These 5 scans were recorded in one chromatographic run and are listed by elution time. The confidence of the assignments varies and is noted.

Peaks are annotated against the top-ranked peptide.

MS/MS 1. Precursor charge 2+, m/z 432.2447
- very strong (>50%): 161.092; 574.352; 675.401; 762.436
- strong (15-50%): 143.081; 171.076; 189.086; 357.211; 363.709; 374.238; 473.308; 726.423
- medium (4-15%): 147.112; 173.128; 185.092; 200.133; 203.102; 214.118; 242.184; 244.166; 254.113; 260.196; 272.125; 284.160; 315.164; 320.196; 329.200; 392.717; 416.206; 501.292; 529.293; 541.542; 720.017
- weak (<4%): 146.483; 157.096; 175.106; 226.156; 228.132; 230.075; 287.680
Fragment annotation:
147.112  y1+ +K
260.196  y2+ +I
374.238  y3+ +N
675.401  y6+ +IST
762.436  y7+ +S
189.086  b2+ +TS
242.184  y2-H2O+
357.211  y3-NH3+
329.200  y6-H2O++
171.076  b2-H2O+
284.160  b3-H2O+
161.092  a2+
228.132  NI internal
Matches:
1. TSISTNIK (confidence 0.75)

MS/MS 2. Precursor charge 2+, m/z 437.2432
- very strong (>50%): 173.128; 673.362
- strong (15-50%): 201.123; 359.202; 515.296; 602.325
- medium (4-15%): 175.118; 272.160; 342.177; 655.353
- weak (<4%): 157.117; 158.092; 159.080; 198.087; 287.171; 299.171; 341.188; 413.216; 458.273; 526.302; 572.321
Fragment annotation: -
Matches: unassigned

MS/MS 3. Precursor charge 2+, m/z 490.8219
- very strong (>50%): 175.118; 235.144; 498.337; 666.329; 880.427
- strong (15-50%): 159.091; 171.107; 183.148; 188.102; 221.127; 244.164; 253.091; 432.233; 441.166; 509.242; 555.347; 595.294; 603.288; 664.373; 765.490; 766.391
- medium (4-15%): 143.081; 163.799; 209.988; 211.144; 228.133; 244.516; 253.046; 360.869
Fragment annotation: -
Matches: unidentified

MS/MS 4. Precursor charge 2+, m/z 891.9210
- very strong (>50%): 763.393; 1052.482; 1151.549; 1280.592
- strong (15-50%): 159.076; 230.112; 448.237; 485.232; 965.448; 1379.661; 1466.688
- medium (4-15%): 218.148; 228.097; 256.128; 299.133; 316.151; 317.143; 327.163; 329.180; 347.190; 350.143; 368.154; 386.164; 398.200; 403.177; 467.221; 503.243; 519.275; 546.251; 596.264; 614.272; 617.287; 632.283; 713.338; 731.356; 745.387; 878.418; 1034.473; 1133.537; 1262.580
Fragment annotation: -
Matches: unassigned

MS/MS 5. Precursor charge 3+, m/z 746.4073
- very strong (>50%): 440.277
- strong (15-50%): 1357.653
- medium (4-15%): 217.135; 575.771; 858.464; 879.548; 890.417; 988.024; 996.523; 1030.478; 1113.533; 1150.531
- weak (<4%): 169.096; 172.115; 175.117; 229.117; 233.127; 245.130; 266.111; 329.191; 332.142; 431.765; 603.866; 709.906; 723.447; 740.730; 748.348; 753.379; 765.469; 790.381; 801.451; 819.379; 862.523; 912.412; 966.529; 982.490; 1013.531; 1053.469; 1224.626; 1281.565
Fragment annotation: -
Matches: no peptide assigned

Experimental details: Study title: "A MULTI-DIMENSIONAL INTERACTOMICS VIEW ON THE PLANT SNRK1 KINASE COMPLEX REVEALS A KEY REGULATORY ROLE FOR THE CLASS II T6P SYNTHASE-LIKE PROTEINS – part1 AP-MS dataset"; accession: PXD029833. This one is from Arabidopsis thaliana. Enzymatic digestion was performed using trypsin.